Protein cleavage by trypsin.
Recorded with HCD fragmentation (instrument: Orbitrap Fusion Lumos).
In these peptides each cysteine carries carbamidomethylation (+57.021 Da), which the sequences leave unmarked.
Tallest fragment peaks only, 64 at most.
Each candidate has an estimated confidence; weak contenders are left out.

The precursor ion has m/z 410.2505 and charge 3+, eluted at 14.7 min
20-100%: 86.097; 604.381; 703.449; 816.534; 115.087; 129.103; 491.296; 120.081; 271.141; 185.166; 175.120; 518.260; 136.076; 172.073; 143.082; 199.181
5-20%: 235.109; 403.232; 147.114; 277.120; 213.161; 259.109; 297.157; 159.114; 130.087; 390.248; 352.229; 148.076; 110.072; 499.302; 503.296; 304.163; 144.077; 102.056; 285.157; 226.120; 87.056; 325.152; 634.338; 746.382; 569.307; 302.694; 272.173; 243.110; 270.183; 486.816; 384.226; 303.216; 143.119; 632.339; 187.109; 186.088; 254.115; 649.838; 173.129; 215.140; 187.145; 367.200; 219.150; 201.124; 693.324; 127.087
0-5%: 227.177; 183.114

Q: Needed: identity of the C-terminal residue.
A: The residue is arginine (R).

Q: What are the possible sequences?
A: AANGVIVITSKR, 99%

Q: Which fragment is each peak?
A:
86.097	L/I immonium
87.056	N immonium
115.087	a2
143.082	b2
144.077	NG-CO internal
172.073	NG internal
175.120	y1
185.166	VI-CO internal
186.088	AN internal
187.145	IT-CO internal
213.161	VI internal
215.140	IT internal
243.110	ANG internal
270.183	GVI internal
271.141	NGV internal
302.694	y5^2
303.216	y2
352.229	y6^2
384.226	NGVI internal
390.248	y3
486.816	y9^2
491.296	y4
604.381	y5
703.449	y6
816.534	y7

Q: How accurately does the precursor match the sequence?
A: Against the calculated m/z of 410.2506, the error is -0.2 ppm.